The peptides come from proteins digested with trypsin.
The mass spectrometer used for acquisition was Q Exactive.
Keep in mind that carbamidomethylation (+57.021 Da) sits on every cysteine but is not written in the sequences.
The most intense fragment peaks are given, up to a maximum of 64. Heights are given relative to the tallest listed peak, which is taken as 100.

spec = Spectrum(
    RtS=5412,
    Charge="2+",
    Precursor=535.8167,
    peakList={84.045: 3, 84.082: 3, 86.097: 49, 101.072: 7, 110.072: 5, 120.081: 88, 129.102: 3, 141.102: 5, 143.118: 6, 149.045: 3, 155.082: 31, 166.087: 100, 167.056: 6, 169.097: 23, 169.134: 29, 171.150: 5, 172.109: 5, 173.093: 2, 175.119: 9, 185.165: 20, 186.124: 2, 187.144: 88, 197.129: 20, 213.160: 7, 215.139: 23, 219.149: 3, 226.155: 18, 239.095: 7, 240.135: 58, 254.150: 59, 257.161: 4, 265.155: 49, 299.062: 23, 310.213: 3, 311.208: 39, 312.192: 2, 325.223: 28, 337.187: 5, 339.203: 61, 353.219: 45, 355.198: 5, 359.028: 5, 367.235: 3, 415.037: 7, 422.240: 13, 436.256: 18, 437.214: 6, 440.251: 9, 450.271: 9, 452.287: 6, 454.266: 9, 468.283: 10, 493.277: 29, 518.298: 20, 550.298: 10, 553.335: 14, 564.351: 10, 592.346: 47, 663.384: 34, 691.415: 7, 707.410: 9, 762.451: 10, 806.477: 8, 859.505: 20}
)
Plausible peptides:
  TLPAAVPGVVF (almost certain)
Mods: none; Monoisotopic mass: 1069.6172 Da; Mass error: +1.6 ppm; Intensity explained: 59%; Backbone bonds with an ion: 7 of 10; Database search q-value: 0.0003; Measured neutral mass: 1069.619 Da; Cleavage: one end was not made by the enzyme
Matched peaks:
m/z 86.097: imm. L/I
m/z 120.081: imm. F
m/z 166.087: y1+
m/z 187.144: a2+
m/z 197.129: b2-H2O+
m/z 215.139: b2+
m/z 240.135: PAA internal
m/z 254.150: VPG internal
m/z 265.155: y2+
m/z 312.192: b3+
m/z 339.203: PAAV internal
m/z 353.219: LPAA internal
m/z 436.256: b5-H2O+
m/z 454.266: b5+
m/z 493.277: PAAVPG internal
m/z 518.298: y5+
m/z 553.335: b6+
m/z 707.410: b8+
m/z 806.477: b9+